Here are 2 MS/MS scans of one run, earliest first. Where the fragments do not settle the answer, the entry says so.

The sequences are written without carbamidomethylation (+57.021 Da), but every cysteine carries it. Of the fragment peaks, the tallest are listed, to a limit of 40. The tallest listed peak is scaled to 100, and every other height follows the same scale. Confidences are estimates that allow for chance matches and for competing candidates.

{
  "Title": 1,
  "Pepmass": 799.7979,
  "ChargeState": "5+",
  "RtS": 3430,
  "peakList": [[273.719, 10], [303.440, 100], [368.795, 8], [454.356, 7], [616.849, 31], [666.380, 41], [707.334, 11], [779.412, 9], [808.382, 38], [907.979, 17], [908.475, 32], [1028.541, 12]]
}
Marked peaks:
  707.334 y6
  808.382 y7
  616.849 b10++
  666.380 b11++
  907.979 b15++
  1028.541 b17++
  908.475 b15++ 13C
Best match: RRHAQLLLEDVPEEQLQQQM[Oxidation]ESSEPVVTSQTDTR at M+1
Confidence in the match: possible, 55%
Alternative assignments: none found
Observed mass: 3993.953 Da (M+1 peak)

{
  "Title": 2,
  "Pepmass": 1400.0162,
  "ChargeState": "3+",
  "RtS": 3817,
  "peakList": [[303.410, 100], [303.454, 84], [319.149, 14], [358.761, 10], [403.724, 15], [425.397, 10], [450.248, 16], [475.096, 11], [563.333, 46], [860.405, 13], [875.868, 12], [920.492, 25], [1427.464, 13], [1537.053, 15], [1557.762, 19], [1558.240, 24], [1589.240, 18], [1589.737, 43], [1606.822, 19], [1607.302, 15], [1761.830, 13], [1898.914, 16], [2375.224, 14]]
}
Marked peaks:
  403.724 y6++
  1589.240 y27++
  450.248 b4
  563.333 b5
  920.492 b8
  319.149 b3-H2O
  1589.737 y27++ 13C
Best match: HAQLLLEDVPEEQLQQQMESSEPVVTSQTDTRM[Oxidation]NLR at M+2
Confidence in the match: unlikely, 35%
Alternative assignments: HAQLLLEDVPEEQLQQQM[Oxidation]ESSEPVVTSQTDTRMNLR at M+2 [unlikely, 15%]
Same sequence; the site is what is uncertain.
Observed mass: 4197.027 Da (M+2 peak)

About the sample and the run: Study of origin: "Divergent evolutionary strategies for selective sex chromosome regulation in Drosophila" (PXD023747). Taxon: Drosophila virilis. The study asks how the dosage compensation complex selects X-chromosome binding sites in Drosophila virilis compared with D. melanogaster. FLAG-tagged virilis MSL2 was affinity-purified and its interacting proteins identified by label-free mass spectrometry against FLAG-only control pull-downs, with 4 biological replicates each. FLAG pull-down; on-bead trypsin digestion, reduction, alkylation, desalting; Ultimate 3000 nanoLC, 15 cm ReproSil C18-AQ column, 50-min acetonitrile gradient; Q Exactive HF, data-dependent top-10 acquisition, label-free. Digestion enzyme: trypsin. Mass spectrometer: Q Exactive HF. Fragmentation method: HCD.